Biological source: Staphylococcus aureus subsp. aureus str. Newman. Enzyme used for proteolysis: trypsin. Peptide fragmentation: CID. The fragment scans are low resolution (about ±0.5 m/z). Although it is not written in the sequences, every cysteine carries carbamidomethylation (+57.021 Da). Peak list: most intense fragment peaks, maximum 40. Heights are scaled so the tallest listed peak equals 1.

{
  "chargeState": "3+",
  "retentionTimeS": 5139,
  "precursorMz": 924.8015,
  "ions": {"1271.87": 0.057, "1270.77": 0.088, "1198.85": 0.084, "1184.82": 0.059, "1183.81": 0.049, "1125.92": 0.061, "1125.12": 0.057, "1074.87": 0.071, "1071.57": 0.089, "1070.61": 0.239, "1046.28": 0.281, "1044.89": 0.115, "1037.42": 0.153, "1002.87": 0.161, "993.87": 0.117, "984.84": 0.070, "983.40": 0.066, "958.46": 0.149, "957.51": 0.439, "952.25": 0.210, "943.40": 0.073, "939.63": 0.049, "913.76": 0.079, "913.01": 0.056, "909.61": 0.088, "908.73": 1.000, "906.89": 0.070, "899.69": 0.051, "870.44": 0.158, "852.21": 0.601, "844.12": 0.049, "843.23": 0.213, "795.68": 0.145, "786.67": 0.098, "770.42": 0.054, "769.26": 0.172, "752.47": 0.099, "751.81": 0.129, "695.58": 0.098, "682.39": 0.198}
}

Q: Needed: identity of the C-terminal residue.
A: Arginine [R].

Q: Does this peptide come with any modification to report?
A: No, nothing to report.

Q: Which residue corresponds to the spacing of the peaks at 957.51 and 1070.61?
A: Gap of 113.10 observed, consistent with residue mass 113.08 for leucine or isoleucine (L/I).

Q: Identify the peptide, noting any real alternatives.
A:
1) SKLHLNDLHDSEISLISTSGTFSDR: 0.99

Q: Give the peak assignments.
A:
682.39	y6+
870.44	y8+ +TS
957.51	y9+ +S
1070.61	y10+ +I
1270.77	y12+ +SL
695.58	b12++
751.81	b13++ +I
795.68	b14++ +S
852.21	b15++ +L
908.73	b16++ +I
952.25	b17++ +S
1002.87	b18++ +T
1046.28	b19++ +S
1074.87	b20++ +G
1125.12	b21++ +T
1198.85	b22++ +F
786.67	b14-H2O++
843.23	b15-H2O++
899.69	b16-H2O++
958.46	y9+ M+1
1071.57	y10+ M+1
1271.87	y12+ M+1

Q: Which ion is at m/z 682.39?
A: Identity of m/z 682.39: y6+ - the last 6 residues (GTFSDR), charge 1+.

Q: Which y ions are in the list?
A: y6, y8, y9, y10 and y12.